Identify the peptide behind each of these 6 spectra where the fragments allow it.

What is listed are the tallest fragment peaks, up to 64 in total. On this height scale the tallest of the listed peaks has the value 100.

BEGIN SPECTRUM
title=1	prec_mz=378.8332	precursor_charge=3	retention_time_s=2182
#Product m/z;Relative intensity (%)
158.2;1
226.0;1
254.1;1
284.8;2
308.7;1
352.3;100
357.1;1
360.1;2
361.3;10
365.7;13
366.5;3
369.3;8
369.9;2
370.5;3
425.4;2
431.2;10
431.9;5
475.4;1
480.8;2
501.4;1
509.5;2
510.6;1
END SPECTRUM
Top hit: unidentified
Neutral mass: 1133.478 Da

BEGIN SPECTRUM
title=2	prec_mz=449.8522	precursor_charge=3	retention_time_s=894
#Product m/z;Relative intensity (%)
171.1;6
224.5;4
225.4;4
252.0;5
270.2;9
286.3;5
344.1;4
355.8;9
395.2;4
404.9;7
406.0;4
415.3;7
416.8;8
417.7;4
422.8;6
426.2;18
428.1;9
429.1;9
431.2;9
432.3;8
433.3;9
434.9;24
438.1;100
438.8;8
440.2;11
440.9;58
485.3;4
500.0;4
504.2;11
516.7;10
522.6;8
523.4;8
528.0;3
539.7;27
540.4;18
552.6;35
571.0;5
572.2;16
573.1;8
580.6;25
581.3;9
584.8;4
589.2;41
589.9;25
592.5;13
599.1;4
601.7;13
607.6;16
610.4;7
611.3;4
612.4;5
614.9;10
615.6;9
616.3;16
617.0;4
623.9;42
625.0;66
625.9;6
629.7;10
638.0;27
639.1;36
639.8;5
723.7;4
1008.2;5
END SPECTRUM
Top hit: no confident match
Neutral mass: 1346.535 Da

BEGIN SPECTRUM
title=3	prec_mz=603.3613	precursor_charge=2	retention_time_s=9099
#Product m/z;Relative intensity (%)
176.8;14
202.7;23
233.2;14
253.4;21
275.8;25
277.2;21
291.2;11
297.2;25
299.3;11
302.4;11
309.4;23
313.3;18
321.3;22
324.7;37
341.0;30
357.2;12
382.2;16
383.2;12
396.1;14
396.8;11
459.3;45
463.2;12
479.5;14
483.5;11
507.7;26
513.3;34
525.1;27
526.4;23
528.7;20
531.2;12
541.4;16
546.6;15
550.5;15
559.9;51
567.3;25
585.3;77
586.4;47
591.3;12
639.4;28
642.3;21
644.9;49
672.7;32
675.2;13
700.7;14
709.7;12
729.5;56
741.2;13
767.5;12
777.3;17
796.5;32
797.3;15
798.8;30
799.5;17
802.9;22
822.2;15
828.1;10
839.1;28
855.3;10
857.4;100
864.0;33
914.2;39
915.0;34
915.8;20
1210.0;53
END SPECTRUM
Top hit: no reliable match
Neutral mass: 1204.708 Da

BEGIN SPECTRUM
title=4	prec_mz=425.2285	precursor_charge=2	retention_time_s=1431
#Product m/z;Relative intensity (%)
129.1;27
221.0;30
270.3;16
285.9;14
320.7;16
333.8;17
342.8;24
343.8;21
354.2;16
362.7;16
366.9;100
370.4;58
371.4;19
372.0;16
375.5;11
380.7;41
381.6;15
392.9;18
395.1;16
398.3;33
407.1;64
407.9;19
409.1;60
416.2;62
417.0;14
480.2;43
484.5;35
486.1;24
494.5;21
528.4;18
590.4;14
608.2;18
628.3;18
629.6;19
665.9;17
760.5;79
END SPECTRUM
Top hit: KIQASTMA, 99%
Bond coverage: 6 of 7
Neutral mass: 848.442 Da
Cleavage: one end was not made by the enzyme
Matched peaks:
  221.0 y2
  370.4 b3
  371.4 b3 iso1
  380.7 b7^2
  409.1 y4
  416.2 parent-H2O^2
  480.2 y5
  528.4 b5
  608.2 y6
  760.5 b7

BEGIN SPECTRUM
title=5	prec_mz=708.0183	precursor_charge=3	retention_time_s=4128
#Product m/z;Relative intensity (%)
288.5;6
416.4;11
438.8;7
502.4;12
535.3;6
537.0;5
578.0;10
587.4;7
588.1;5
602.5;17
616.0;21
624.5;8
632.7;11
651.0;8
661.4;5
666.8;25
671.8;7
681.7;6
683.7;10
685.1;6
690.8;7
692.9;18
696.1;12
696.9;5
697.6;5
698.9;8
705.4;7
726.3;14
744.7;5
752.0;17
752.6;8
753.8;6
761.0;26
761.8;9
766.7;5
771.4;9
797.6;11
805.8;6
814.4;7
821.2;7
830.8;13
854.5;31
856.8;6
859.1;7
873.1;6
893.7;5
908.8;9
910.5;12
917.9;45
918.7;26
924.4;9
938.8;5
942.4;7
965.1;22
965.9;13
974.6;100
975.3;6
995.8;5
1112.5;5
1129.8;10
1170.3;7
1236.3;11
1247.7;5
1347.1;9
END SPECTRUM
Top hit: DTANSSNQDALSSNTSLKLR, 35%
Neutral mass: 2121.033 Da
Matched peaks:
  416.4 y3
  797.6 b16^2
  917.9 b18^2 or y17^2
  918.7 y8
  974.6 b19^2

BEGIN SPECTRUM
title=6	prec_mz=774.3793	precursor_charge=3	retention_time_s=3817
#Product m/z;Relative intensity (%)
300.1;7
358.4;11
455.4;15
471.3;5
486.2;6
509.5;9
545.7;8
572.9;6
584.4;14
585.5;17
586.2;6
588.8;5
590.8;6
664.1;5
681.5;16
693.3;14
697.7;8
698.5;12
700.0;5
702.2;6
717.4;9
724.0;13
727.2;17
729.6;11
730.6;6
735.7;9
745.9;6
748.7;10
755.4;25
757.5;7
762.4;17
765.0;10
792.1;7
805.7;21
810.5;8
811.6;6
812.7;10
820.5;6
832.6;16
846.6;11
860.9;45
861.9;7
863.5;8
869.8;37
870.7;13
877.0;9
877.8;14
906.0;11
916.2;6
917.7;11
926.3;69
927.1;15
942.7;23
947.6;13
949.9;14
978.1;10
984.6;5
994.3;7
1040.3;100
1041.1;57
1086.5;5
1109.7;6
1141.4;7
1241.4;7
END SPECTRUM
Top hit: LEDLLQDAQDEKEQLNEYK, 25%; IWGQ[Deamidated]QTDGMKLEFGEENLPK, 10%; IWGQQTDGMKLEFGEEN[Deamidated]LPK, 5%
Neutral mass: 2320.116 Da
Matched peaks, taking the likeliest candidate:
  471.3 b4
  584.4 b5
  590.8 y9^2
  700.0 b12^2
  755.4 b13-H2O^2
  805.7 y13^2
  810.5 b7-NH3
  869.8 y14^2
  926.3 y15^2
  1040.3 y17^2
  1141.4 b10

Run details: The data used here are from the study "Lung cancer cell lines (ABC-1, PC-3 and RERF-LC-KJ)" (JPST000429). Source species: Homo sapiens. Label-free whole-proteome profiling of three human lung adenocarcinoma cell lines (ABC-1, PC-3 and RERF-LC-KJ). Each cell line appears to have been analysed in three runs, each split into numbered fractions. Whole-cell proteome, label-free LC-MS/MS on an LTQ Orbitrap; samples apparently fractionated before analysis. Proteolytic enzyme: trypsin. Acquisition: CID on LTQ Orbitrap. Expect fragment mass errors of up to 0.5 m/z.